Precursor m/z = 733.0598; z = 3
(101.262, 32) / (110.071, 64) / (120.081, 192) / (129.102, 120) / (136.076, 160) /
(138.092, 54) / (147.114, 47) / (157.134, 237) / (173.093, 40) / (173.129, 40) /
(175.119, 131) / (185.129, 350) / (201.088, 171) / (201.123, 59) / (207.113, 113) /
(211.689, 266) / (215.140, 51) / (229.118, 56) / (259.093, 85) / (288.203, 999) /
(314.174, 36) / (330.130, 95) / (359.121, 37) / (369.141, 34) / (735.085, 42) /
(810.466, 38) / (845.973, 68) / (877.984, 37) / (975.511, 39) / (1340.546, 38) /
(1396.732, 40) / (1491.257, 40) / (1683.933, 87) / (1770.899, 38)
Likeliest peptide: IAEEAGAVAVM[Oxidation]ALERVPADIR (prob. 90%)
PTMs: oxidation on M11
Molecular formula: C94H161N27O31S
Calculated monoisotopic mass: 2196.1573 Da
Mass error: +0.1 ppm
Bond coverage: 6 of 20
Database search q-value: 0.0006
Taxon: Bacillus subtilis
Precursor neutral mass: 2196.158 Da
Residues the ladder does not order: I1-A2, G6-D19
Interpreted peaks:
  157.134 a2
  173.093 internal AE-CO
  175.119 y1
  185.129 b2
  201.088 internal AE
  201.123 internal DI-CO
  229.118 internal DI
  259.093 internal EE
  288.203 y2
  314.174 b3
  330.130 internal AEE
  877.984 y17 2+
  1683.933 y16

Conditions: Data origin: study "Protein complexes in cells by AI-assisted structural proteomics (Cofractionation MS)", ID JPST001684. Sample organism: Bacillus subtilis subsp. subtilis str. 168. Conditions of this sample: strain: 168. Protein cleavage by trypsin. Instrument | Q Exactive.